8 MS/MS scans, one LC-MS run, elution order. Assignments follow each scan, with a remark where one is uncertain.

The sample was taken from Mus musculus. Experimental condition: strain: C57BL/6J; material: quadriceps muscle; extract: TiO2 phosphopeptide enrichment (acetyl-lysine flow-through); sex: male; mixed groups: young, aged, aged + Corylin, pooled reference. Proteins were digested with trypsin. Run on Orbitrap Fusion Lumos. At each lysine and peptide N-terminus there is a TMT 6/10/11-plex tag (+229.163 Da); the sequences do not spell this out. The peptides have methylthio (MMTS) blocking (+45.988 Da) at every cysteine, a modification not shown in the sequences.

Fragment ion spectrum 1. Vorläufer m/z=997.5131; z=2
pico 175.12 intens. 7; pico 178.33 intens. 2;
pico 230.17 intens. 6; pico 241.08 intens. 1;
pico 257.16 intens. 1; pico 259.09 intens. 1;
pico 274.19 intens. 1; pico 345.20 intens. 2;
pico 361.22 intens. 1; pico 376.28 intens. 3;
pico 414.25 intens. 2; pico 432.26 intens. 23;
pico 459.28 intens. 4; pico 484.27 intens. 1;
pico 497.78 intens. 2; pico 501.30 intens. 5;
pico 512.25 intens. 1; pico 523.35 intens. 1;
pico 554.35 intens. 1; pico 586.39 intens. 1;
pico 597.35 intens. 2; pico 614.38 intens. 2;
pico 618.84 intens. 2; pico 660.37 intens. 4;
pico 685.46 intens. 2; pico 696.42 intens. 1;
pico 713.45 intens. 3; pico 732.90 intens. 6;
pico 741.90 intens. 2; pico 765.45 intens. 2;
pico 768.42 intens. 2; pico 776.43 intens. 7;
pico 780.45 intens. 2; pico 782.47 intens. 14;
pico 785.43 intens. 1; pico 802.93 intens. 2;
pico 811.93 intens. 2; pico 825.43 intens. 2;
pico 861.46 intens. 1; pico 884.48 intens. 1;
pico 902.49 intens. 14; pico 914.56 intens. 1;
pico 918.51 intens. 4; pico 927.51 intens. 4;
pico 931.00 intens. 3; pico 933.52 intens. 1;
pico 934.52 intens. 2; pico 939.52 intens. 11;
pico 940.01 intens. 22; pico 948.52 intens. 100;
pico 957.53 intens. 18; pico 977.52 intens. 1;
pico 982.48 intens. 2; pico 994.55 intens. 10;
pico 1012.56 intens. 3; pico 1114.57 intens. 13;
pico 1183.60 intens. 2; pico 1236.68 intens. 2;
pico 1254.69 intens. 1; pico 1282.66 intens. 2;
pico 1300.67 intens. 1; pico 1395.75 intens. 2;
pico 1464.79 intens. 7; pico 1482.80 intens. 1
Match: DRIVS[Phospho]PDLQ[Deamidated]LDASVR
Reliability: high, 90%
Modified residues: phosphorylation on S5 and deamidation on Q9; Elemental formula: C79[13C]4H142N22[15N]O31P
Fragment annotation: 175.12 = y1, 230.17 = whole tag, 257.16 = y2-NH3, 274.19 = y2, 345.20 = b1, 361.22 = y3, 414.25 = y4-H2O, 432.26 = y4, 484.27 = b2-NH3, 497.78 = b7-H3PO4++, 501.30 = b2, 586.39 = a3, 597.35 = b3-NH3, 614.38 = b3, 618.84 = b9-H3PO4++, 660.37 = y6, 685.46 = a4, 696.42 = b4-NH3, 713.45 = b4, 732.90 = b11-H3PO4++, 768.42 = b12-H3PO4++, 776.43 = y14-H3PO4++, 782.47 = b5-H3PO4, 811.93 = b13-H3PO4++, 861.46 = b14-H3PO4++, 884.48 = y8-H2O, 902.49 = y8, 948.52 = p-H3PO4++, 994.55 = b7-H3PO4, 1114.57 = y10, 1183.60 = y11-H3PO4, 1236.68 = b9-H3PO4, 1282.66 = y12-H3PO4, 1395.75 = y13-H3PO4, 1464.79 = b11-H3PO4

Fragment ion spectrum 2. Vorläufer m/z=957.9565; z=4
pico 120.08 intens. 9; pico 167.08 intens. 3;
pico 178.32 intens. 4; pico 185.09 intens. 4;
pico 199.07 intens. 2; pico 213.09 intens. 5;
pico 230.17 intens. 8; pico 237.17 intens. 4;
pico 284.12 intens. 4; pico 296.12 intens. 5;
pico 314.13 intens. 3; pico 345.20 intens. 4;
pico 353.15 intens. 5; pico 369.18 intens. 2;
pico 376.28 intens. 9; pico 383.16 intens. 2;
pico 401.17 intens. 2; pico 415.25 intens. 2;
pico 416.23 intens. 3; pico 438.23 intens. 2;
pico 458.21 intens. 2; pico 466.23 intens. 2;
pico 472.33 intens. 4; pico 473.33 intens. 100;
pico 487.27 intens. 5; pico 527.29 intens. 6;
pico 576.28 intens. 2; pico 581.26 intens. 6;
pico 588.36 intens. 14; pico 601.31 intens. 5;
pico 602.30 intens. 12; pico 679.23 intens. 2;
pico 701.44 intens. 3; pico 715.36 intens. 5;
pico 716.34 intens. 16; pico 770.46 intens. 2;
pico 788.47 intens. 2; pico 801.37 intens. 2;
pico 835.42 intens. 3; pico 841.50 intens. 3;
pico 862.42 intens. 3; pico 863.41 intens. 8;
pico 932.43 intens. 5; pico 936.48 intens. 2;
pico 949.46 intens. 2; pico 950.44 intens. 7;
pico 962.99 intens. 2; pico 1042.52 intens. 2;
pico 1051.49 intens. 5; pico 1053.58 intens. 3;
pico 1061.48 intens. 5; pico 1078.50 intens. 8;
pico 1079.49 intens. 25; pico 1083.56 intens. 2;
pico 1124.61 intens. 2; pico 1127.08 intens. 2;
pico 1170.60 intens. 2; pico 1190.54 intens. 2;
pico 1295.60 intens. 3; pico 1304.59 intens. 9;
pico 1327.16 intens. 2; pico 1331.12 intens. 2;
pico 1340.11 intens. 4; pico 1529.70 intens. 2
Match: N[Deamidated]AADNFSEPSESSGAIT[Phospho]ARDEIDAPNASLDPK
Reliability: high, 90%
Modified residues: deamidation on N1 and phosphorylation on T17; Elemental formula: C152[13C]8H253N40[15N]2O64P
Fragment annotation: 120.08 = Imm-F, 167.08 = internal PS-H2O, 185.09 = internal PS, 213.09 = internal DP, 230.17 = whole tag, 237.17 = y2++, 284.12 = internal DAP, 296.12 = internal SEP-H2O, 314.13 = internal SEP, 345.20 = b1, 376.28 = y1, 401.17 = internal SEPS, 416.23 = b2, 473.33 = y2, 487.27 = b3, 527.29 = y8-NH3++, 588.36 = y3, 602.30 = b4, 701.44 = y4, 716.34 = b5, 770.46 = y5-H2O, 788.47 = y5, 835.42 = a6, 841.50 = y6-H2O, 863.41 = b6, 932.43 = b7-H2O, 950.44 = b7, 1051.49 = a8, 1053.58 = y8-NH3, 1061.48 = b8-H2O, 1079.49 = b8, 1124.61 = y9-NH3, 1295.60 = b23-H3PO4++, 1331.12 = b24-H3PO4++

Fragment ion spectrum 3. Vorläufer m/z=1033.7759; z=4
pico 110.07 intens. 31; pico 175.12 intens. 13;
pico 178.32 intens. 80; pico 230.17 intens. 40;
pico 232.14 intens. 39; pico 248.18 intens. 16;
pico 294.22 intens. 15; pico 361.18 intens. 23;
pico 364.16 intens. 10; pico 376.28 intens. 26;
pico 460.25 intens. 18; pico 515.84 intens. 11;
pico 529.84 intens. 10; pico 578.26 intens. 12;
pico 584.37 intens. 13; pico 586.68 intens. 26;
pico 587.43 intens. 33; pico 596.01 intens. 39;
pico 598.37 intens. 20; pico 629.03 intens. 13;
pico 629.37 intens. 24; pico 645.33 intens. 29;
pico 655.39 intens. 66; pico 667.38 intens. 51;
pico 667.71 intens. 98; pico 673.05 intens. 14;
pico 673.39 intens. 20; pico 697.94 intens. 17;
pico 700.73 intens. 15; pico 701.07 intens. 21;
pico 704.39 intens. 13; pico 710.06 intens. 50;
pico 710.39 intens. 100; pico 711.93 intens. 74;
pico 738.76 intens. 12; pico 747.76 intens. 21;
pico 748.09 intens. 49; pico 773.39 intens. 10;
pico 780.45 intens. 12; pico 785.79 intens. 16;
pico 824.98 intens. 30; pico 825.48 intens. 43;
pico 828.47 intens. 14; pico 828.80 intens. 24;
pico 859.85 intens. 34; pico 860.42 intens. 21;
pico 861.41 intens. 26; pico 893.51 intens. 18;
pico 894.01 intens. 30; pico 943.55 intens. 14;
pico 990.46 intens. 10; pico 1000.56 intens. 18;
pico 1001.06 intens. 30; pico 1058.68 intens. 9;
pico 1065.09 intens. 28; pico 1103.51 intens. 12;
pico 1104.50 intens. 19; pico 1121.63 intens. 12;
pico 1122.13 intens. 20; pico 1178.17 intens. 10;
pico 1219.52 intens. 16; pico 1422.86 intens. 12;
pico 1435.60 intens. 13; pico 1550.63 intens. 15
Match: KPLNFHNLPEHVDQLLQVDSEDN[Deamidated]ESQGQVEGR as its M+1 isotope
Reliability: low, 60%
Close rivals: KPLNFHNLPEHVDQLLQVDSEDNESQ[Deamidated]GQVEGR as its M+1 isotope (very low, 15%); KPLNFHNLPEHVDQ[Deamidated]LLQVDSEDNESQGQVEGR as its M+1 isotope (very low, 10%)
Fragment annotation (best match): 110.07 = Imm-H, 175.12 = y1, 230.17 = whole tag, 232.14 = y2, 294.22 = b1++, 361.18 = y3, 364.16 = internal PEH, 460.25 = y4, 529.84 = b5++, 578.26 = internal PEHVD, 587.43 = b1, 596.01 = b11+++, 598.37 = b6++, 629.03 = b12+++, 629.37 = b12+++ isotope, 645.33 = y6, 655.39 = b7++, 667.38 = b13+++, 667.71 = b13+++ isotope, 710.06 = b14+++, 710.39 = b14+++ isotope, 711.93 = b8++, 747.76 = b15+++, 748.09 = b15+++ isotope, 773.39 = y7, 824.98 = b10++, 825.48 = b10++ isotope, 860.42 = y8, 893.51 = b11++, 894.01 = b11++ isotope, 1000.56 = b13++, 1001.06 = b13++ isotope, 1058.68 = b5, 1104.50 = y10, 1219.52 = y11, 1422.86 = b8, 1435.60 = y13, 1550.63 = y14

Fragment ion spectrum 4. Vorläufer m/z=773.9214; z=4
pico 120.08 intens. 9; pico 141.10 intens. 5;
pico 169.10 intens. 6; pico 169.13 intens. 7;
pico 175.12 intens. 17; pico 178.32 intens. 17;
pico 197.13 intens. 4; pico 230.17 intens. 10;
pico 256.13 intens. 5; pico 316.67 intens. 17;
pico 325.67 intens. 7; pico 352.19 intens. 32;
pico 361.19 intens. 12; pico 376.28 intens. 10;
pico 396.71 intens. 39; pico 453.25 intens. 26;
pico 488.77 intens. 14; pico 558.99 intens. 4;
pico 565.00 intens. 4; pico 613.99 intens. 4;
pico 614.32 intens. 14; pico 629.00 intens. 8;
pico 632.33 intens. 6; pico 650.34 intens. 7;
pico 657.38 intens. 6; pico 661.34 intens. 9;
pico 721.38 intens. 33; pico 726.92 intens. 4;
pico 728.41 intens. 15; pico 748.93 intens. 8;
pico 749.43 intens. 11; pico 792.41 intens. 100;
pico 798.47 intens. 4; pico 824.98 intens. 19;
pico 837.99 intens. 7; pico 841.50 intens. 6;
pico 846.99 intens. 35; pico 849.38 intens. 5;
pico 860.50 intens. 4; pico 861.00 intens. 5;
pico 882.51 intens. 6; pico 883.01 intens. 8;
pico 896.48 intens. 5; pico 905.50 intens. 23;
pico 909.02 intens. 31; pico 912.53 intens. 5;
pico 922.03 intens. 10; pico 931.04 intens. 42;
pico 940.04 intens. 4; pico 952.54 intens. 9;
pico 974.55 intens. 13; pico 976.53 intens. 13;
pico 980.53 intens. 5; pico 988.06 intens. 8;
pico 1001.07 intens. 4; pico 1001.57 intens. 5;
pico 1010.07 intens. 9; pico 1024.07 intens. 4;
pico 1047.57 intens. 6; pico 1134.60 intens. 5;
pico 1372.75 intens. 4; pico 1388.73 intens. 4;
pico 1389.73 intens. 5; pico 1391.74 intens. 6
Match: TM[Oxidation]ATAALAASPAPVSN[Deamidated]LQVQVLTS[Phospho]LRR
Reliability: low, 40%
Close rivals: TM[Oxidation]ATAALAASPAPVSNLQVQ[Deamidated]VLTS[Phospho]LRR (very low, 25%); TM[Oxidation]ATAALAASPAPVSNLQ[Deamidated]VQVLTS[Phospho]LRR (very low, 25%)
Fragment annotation (best match): 141.10 = internal PA-CO, 169.10 = internal PA, 169.13 = internal PV-CO, 175.12 = y1, 197.13 = internal PV, 230.17 = whole tag, 256.13 = internal ASP, 632.33 = b4-H2O, 650.34 = b4, 657.38 = b5-CH4SO, 721.38 = b5, 728.41 = b6-CH4SO, 748.93 = y13-H3PO4++, 749.43 = y13-H3PO4++ isotope, 792.41 = b6, 798.47 = y14-H3PO4++, 841.50 = b7-CH4SO, 846.99 = y15-H3PO4++, 882.51 = y16-H3PO4++, 883.01 = y16-H3PO4++ isotope, 905.50 = b7, 912.53 = b8-CH4SO, 931.04 = y17-H3PO4++, 974.55 = y18-H3PO4++, 976.53 = b8, 1010.07 = y19-H3PO4++, 1047.57 = b9, 1134.60 = b10

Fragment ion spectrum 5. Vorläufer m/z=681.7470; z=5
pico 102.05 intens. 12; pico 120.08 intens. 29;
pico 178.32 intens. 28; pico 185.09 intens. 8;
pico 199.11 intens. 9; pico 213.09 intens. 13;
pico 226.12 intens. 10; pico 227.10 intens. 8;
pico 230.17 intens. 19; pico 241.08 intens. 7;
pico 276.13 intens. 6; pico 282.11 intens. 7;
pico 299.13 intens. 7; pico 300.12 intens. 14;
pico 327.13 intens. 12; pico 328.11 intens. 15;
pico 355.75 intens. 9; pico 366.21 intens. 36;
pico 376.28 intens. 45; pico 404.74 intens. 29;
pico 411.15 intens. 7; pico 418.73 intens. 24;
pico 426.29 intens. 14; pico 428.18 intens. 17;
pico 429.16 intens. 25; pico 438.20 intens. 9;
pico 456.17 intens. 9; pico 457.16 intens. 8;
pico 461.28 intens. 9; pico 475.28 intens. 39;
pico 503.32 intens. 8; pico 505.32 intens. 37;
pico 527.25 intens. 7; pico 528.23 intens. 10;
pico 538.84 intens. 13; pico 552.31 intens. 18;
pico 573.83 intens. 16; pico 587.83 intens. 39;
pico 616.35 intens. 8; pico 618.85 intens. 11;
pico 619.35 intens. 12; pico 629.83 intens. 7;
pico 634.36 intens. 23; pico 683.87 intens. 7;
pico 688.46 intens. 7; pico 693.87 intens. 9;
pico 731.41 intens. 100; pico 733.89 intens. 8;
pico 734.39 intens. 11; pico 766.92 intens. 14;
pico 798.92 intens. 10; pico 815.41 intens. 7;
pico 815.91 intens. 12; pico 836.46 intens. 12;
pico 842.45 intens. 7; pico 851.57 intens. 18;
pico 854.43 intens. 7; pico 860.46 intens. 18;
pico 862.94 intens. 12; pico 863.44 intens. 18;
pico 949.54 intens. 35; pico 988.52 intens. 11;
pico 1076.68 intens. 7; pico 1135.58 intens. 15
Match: RVS[Phospho]AILPGAPDN[Deamidated]ELPSNEVFQEPEEK
Reliability: moderate, 80%
Close rivals: RVS[Phospho]AILPGAPDNELPSNEVFQEPEEK as its M+1 isotope (very low, 5%); RVS[Phospho]AILPGAPDNELPSN[Deamidated]EVFQEPEEK (very low, 5%)
The 1 Da shift has two readings: isotope or deamidation.
Fragment annotation (best match): 102.05 = Imm-E, 120.08 = Imm-F, 185.09 = internal PS, 199.11 = internal EP-CO, 213.09 = internal PD, 226.12 = internal PGA, 227.10 = internal EP, 230.17 = whole tag, 276.13 = internal FQ, 299.13 = internal PSN, 328.11 = internal PDN[Deamidated], 366.21 = y4++, 376.28 = y1, 418.73 = b5++, 426.29 = b6-H3PO4++, 428.18 = internal PSNE, 438.20 = internal PGAPD, 457.16 = internal PDN[Deamidated]E, 475.28 = b6++, 503.32 = b8-H3PO4++, 505.32 = y2, 527.25 = internal PSNEV, 538.84 = b9-H3PO4++, 552.31 = b8++, 587.83 = b9++, 616.35 = y3-H2O, 634.36 = y3, 693.87 = b11++, 731.41 = y4, 766.92 = b13-H3PO4++, 815.91 = b13++, 836.46 = b5, 842.45 = y5-H2O, 851.57 = b6-H3PO4, 860.46 = y5, 863.44 = b14-H2O++, 949.54 = b6, 988.52 = y6, 1076.68 = b9-H3PO4, 1135.58 = y7

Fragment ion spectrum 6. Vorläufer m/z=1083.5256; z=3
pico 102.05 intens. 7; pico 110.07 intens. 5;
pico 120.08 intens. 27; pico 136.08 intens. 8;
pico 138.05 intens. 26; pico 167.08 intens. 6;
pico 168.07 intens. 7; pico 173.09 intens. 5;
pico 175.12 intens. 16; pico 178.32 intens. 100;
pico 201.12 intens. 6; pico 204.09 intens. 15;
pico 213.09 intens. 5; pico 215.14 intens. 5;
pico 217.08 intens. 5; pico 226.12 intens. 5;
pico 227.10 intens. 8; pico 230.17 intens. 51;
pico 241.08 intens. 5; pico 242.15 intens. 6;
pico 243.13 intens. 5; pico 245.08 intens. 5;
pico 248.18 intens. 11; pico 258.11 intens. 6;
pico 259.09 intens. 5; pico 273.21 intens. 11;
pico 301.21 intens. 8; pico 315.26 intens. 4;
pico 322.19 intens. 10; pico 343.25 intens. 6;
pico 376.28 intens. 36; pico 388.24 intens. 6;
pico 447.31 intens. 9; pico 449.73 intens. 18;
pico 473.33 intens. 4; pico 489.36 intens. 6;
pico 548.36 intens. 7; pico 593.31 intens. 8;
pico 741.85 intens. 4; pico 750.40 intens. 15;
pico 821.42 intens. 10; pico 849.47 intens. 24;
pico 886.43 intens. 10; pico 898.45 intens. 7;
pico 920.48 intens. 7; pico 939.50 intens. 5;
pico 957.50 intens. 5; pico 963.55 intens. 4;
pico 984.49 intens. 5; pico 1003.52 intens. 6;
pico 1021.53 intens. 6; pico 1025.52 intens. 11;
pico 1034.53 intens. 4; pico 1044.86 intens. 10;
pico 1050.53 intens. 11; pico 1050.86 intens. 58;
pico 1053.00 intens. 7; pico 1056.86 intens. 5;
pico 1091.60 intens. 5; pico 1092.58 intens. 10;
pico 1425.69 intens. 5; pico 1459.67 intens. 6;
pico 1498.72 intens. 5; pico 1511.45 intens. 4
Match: ASFTNVIET[Phospho]QFTVSGLTEDQRYEFR as its M+1 isotope
Reliability: low, 45%
Close rivals: ASFTNVVET[Phospho]EFTVTGLVEDQRYEFR as its M+2 isotope (very low, 25%); ASFTNVVETEFT[Phospho]VTGLVEDQRYEFR as its M+2 isotope (very low, 10%); ASFTNVVETEFTVT[Phospho]GLVEDQRYEFR as its M+2 isotope (very low, 5%)
Fragment annotation (best match): 102.05 = Imm-E, 120.08 = Imm-F, 136.08 = Imm-Y, 175.12 = y1, 226.12 = y3++, 230.17 = whole tag, 273.21 = a1, 301.21 = b1, 322.19 = y2, 388.24 = b2, 449.73 = y6++, 741.85 = y12-H2O++, 750.40 = b5, 849.47 = b6, 898.45 = y6, 1050.53 = p-H3PO4+++, 1050.86 = p-H3PO4+++ isotope, 1091.60 = b8

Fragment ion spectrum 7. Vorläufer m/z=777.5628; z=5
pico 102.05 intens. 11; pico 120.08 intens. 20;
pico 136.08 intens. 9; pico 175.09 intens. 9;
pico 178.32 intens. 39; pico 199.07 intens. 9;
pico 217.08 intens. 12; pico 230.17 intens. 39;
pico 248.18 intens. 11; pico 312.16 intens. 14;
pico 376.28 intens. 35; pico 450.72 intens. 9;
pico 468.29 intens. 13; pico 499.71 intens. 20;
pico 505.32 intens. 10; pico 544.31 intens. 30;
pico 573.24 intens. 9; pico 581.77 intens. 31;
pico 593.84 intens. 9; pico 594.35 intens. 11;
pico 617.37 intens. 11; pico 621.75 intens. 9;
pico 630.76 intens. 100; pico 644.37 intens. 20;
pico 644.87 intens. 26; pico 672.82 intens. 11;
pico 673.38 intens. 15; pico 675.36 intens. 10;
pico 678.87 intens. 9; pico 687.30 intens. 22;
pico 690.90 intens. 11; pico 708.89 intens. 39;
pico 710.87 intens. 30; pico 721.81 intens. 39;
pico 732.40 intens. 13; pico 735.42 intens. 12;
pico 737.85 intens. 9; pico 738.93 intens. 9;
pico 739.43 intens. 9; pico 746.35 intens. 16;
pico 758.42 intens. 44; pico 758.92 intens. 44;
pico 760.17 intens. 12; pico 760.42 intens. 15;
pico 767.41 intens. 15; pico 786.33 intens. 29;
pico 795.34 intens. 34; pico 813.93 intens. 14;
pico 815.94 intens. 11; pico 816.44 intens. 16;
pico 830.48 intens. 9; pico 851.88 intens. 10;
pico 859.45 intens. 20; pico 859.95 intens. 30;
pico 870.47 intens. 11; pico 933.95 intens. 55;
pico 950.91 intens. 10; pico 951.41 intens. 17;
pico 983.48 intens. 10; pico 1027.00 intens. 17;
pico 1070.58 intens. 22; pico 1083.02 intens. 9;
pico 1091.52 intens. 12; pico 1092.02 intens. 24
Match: RGS[Phospho]DASDFDISEIQSVCSDVETVPQTHRPVPR as its M+1 isotope
Reliability: low, 50%
Close rivals: RGS[Phospho]DASDFDISEIQ[Deamidated]SVCSDVETVPQTHRPVPR (very low, 35%); RGSDAS[Phospho]DFDISEIQSVCSDVETVPQTHRPVPR as its M+1 isotope (very low, 10%)
Fragment annotation (best match): 102.05 = Imm-E, 120.08 = Imm-F, 199.07 = internal SE-H2O, 217.08 = internal SE, 230.17 = whole tag, 450.72 = b7-H3PO4++, 468.29 = y4, 499.71 = b7++, 544.31 = y9++, 573.24 = b8++, 581.77 = b9-H3PO4++, 593.84 = y10++, 594.35 = y10++ isotope, 621.75 = b9-H2O++, 630.76 = b9++, 644.37 = y11++, 644.87 = y11++ isotope, 687.30 = b10++, 708.89 = y12++, 721.81 = b11-H2O++, 746.35 = b12-H3PO4++, 758.42 = y13++, 758.92 = y13++ isotope, 786.33 = b12-H2O++, 795.34 = b12++, 815.94 = y14++, 816.44 = y14++ isotope, 851.88 = b13++, 859.45 = y15++, 859.95 = y15++ isotope, 933.95 = y16++, 950.91 = b15-NH3++, 951.41 = b15-NH3++ isotope, 983.48 = y17++, 1027.00 = y18++, 1070.58 = y9-NH3

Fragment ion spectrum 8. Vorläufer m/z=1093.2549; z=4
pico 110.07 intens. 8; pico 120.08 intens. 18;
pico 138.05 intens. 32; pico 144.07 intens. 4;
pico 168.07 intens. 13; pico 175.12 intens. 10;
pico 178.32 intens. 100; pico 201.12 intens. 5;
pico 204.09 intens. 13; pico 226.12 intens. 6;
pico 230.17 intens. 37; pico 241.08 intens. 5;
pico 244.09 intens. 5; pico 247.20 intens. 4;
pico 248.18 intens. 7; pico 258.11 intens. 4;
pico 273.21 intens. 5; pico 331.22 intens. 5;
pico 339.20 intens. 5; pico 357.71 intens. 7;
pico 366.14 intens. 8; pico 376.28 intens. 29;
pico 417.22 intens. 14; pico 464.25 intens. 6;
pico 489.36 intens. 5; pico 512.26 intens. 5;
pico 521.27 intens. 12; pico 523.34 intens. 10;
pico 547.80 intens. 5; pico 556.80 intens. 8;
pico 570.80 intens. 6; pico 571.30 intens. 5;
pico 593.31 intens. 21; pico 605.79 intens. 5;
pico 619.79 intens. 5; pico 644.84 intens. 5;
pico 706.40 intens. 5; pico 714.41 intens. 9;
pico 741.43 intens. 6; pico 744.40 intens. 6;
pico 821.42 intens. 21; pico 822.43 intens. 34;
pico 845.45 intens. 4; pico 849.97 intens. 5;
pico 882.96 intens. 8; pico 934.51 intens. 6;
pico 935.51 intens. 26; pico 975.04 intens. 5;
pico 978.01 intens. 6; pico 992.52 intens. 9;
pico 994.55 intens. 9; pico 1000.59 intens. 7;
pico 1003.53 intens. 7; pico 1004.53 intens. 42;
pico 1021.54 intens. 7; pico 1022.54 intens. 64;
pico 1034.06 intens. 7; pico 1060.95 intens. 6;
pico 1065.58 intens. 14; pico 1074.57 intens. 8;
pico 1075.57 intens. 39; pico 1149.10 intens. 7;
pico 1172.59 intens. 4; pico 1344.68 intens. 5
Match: RAGAEGS[Phospho]SNVFS[Phospho]MFDQTQ[Deamidated]IQEFKEAFTVIDQNR
Reliability: very low, 20%
Close rivals: RAGAEGSS[Phospho]NVFS[Phospho]MFDQTQIQEFKEAFTVIDQNR as its M+1 isotope (very low, 15%); RAGAEGS[Phospho]SNVFS[Phospho]MFDQTQIQEFKEAFTVIDQNR as its M+1 isotope (very low, 15%); RAGAEGS[Phospho]SNVFS[Phospho]MFDQTQIQ[Deamidated]EFKEAFTVIDQNR (very low, 15%)
Fragment annotation (best match): 120.08 = Imm-F, 175.12 = y1, 230.17 = whole tag, 357.71 = b5++, 417.22 = y3, 464.25 = b8-H3PO4++, 521.27 = b9-H3PO4++, 570.80 = b10-H3PO4++, 619.79 = b10++, 714.41 = b5, 744.40 = y6, 845.45 = y7, 992.52 = y8, 1034.06 = y15++, 1149.10 = y17++